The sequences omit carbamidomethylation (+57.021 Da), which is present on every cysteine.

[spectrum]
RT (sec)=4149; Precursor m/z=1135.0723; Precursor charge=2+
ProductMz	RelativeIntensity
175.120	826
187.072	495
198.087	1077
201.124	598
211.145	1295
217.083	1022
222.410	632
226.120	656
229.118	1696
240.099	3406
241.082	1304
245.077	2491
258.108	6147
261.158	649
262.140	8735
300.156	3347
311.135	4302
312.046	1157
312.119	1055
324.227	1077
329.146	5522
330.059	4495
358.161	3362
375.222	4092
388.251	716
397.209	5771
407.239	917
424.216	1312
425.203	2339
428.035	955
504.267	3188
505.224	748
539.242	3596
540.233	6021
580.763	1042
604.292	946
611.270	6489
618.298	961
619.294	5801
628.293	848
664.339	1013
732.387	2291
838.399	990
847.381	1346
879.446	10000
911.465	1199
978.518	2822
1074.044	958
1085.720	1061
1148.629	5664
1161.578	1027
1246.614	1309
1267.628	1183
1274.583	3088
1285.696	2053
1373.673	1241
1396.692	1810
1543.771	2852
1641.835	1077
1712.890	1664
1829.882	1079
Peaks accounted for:
262.140 y2
375.222 y3
504.267 y4
619.294 y5
732.387 y6
879.446 y7
978.518 y8
1148.629 y10
1285.696 y11
1641.835 y14
1712.890 y15
258.108 b2
329.146 b3
628.293 b6
240.099 b2-18
241.082 b2-17
311.135 b3-18
312.119 b3-17
424.216 b4-18
425.203 b4-17
539.242 b5-18
540.233 b5-17
611.270 b6-17
838.399 b8-18
580.763 b11-18^2
1373.673 b13-17
187.072 DA internal
201.124 ID-28 internal
217.083 DE-28 internal
229.118 ID internal
245.077 DE internal
261.158 FI internal
300.156 AID internal
358.161 IDE internal
407.239 HGIV internal
Candidates:
1) QEAIDAVEQHGIVFIDEIDK: very strong
Elemental formula: C100H157N25O35; Calculated mass: 2268.1274 Da; Intensity explained: 73%; Cleavages seen: 13 of 19; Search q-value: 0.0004; Measured neutral mass: 2268.130 Da

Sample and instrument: Phosphopeptide enrichment by HAMMOC; proteomics LC-MS/MS processed with MaxQuant. The peptides come from proteins digested with trypsin.